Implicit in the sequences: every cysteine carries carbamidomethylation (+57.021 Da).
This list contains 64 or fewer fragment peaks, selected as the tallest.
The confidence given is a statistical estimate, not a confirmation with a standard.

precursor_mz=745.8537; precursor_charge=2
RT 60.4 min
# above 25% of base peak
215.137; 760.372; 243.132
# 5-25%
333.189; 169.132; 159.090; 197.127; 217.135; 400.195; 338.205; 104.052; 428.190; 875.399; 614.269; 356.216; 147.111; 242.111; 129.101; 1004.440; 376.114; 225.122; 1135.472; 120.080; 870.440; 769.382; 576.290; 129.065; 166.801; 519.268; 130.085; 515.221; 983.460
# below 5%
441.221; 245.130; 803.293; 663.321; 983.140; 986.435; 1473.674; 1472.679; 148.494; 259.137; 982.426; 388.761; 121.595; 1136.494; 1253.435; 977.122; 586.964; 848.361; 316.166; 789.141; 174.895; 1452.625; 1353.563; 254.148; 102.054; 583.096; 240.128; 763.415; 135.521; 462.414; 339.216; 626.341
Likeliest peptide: EILMEDPSGWWK - 0.99
Calculated mass: 1489.6912 Da | Protein: Unconventional myosin-If (MYO1F, O00160) | Position in protein: 1069-1080 | Organism: Homo sapiens | Measured neutral mass: 1489.693 Da | Order not fixed by the main ion series: E1-I2
Ions assigned: 102.05 (a1), 104.05 (immonium M), 129.10 (y1-H2O), 130.09 (y1-NH3), 147.11 (y1), 159.09 (immonium W), 215.14 (a2), 217.14 (LM-CO internal), 225.12 (b2-H2O), 242.11 (PSG internal), 243.13 (b2), 245.13 (LM internal), 316.17 (y2-NH3), 333.19 (y2), 338.21 (b3-H2O), 356.22 (b3), 376.11 (MED internal), 428.19 (PSGW internal), 519.27 (y3), 576.29 (y4), 614.27 (PSGWW internal), 663.32 (y5), 760.37 (y6), 875.40 (y7), 986.44 (y8-H2O), 1004.44 (y8), 1135.47 (y9)

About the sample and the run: The origin of the sample is Homo sapiens. Recorded for this sample: clinical group: histologically normal; time: adult; material: CD4+ T cells; extract: basic reversed-phase peptide fractionation; method: basic reversed-phase fractionation, LTQ Orbitrap Velos; fraction: 24. Fragmentation mode: HCD.